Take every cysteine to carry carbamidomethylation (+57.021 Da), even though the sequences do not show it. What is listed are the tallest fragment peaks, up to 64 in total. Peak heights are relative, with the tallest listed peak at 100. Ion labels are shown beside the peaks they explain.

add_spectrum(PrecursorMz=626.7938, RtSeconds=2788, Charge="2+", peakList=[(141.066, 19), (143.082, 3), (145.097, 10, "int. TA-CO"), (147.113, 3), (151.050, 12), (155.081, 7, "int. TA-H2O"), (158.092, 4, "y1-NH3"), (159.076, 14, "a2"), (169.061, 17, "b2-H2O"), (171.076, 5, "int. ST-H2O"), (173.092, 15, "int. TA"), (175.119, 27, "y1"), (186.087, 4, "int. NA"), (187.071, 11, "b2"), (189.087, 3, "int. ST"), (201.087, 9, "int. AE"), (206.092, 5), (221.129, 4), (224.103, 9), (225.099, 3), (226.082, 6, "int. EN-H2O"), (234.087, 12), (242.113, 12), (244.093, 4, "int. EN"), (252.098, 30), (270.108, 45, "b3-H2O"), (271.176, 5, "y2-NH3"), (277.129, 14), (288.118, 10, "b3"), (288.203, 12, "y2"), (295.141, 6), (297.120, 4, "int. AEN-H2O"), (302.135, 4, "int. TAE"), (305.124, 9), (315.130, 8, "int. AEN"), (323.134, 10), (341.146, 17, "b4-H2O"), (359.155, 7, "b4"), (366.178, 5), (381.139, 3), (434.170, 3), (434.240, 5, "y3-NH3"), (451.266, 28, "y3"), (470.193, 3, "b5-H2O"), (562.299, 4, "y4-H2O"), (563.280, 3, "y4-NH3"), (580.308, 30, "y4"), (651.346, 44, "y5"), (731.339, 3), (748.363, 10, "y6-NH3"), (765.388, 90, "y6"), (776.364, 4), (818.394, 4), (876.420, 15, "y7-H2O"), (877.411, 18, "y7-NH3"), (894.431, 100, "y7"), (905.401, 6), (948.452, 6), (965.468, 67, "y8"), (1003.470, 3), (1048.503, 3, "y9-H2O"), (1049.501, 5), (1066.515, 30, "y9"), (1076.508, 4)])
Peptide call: (+42.01)-GSTAENAEYLR [almost certain]
PTMs: acetylation on the N-terminus
Formula: C52H81N15O21
Monoisotopic mass: 1251.5731 Da
Mass error: -0.1 ppm
Intensity explained: 78%
Protein match: Epidermal growth factor receptor (EGFR, P00533)
Taxon: Homo sapiens
Observed mass: 1251.573 Da

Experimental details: The origin of the sample is Homo sapiens. The proteins were cleaved with trypsin. Fragmented by HCD.